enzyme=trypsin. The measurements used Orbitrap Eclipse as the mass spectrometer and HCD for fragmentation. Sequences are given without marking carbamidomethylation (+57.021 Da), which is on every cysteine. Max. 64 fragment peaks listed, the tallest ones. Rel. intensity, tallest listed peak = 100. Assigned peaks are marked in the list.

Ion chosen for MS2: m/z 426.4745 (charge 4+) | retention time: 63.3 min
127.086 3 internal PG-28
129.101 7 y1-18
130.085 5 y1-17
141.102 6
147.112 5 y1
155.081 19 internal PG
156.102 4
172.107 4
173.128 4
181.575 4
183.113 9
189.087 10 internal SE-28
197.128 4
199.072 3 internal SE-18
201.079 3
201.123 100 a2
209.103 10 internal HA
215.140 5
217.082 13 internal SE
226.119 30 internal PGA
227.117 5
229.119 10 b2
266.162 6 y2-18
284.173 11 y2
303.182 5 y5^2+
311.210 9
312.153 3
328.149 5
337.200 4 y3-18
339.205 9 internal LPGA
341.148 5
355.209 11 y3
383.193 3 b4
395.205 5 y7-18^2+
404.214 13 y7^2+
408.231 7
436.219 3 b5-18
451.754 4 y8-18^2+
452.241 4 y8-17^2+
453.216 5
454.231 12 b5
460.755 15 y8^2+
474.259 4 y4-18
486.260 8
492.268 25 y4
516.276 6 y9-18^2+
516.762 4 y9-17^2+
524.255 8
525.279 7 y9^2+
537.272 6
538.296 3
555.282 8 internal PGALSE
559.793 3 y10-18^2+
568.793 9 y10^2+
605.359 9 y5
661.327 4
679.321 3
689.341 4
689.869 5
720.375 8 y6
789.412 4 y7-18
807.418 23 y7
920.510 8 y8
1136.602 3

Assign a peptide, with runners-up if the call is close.
DLPGALSELSDLHAHK - 99%

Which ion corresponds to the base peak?
You are looking at a2 at m/z 201.123, which corresponds to the first 2 residues (DL), charge 1+, minus CO.

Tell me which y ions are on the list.
y1, y2, y3, y4, y5, y6, y7, y8, y9 and y10.